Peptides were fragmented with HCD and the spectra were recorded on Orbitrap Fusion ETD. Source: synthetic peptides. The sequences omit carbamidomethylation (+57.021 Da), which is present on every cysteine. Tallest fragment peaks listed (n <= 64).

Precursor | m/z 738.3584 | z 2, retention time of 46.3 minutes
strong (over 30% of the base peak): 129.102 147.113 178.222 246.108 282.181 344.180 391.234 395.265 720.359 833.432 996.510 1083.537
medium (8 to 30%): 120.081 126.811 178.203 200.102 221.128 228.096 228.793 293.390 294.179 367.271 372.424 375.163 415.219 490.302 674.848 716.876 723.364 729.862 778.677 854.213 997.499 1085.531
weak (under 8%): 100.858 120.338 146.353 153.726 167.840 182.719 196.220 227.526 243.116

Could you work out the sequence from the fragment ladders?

Neutral precursor mass: 1474.702 Da, from m/z 738.3584 at charge 2+.

y ladder, starting at 19.018 for water plus a proton, read from the C-terminus:
y1 147.113: +128.095 = K
y2 294.179: +147.066 = F
y3 391.234: +97.055 = P
y4 490.302: +99.068 = V
y6 720.359: +230.057 = perhaps D + D
y7 833.432: +113.073 = L/I
y8 996.510: +163.078 = Y
y9 1083.537: +87.027 = S
Whole peptide (MH+) minus the last y ion: 392.17 = an open gap

Together the steps give (392.17 Da)SYL(230.057 Da)VPFK, with each open stretch written as its mass. Any L could be I.

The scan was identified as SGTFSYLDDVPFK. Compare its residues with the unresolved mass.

392.17 = SGTF (calculated 392.170)
230.057 = DD (calculated 230.054)
The peptide's calculated mass is 1474.698 Da.

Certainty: near certain, 99%
Annotated peaks:
y1	147.113
y2	294.179
y3	391.234
y4	490.302
y6	720.359
y7	833.432
y8	996.510
y9	1083.537
b3	246.108
y1-H2O	129.102
b3-H2O	228.096
b4-H2O	375.163
imm(F)	120.081
y8 isotope	997.499